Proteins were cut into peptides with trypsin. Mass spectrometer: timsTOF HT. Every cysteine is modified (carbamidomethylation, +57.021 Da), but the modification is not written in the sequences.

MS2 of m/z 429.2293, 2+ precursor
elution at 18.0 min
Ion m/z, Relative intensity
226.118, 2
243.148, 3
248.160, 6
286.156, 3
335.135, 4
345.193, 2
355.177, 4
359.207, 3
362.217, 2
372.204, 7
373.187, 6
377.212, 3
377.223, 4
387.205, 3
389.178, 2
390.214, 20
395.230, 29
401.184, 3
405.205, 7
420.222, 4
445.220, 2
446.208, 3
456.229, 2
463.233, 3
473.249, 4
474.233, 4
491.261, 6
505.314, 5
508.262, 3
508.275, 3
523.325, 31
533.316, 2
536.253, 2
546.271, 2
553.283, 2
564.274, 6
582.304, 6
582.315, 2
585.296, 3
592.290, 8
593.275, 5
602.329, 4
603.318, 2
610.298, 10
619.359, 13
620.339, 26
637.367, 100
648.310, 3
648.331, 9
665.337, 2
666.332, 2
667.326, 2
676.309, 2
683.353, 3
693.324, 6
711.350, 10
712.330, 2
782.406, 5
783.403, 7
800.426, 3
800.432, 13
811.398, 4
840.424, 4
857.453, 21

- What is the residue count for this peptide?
  7 residues in total.

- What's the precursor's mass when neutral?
  Neutral mass: 856.444 Da; formula: (m/z − 1.00728) × 2.

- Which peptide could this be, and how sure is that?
  GYNKFTK
Estimated confidence: 0.99

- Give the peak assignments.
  {"243.148": "internal-NK", "248.160": "y2", "335.135": "b3", "377.223": "y3-H2O", "390.214": "internal-NKF", "395.230": "y3", "420.222": "p-H2O++", "445.220": "b4-H2O", "446.208": "b4-NH3", "463.233": "b4", "491.261": "internal-NKFT", "505.314": "y4-H2O", "523.325": "y4", "582.304": "a5", "592.290": "b5-H2O", "593.275": "b5-NH3", "610.298": "b5", "619.359": "y5-H2O", "620.339": "y5-NH3", "637.367": "y5", "683.353": "a6", "711.350": "b6", "783.403": "y6-NH3", "800.432": "y6", "857.453": "p"}

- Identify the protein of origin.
  Porin family protein (D1631_11700, A0A3M7TJU4), residues 82 to 88 (other genes whose proteins hold it: 1).

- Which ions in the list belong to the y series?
  y2, y3, y4, y5 and y6.

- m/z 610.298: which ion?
  The peak at m/z 610.298 belongs to b5, i.e. the first 5 residues (GYNKF), charge 1+.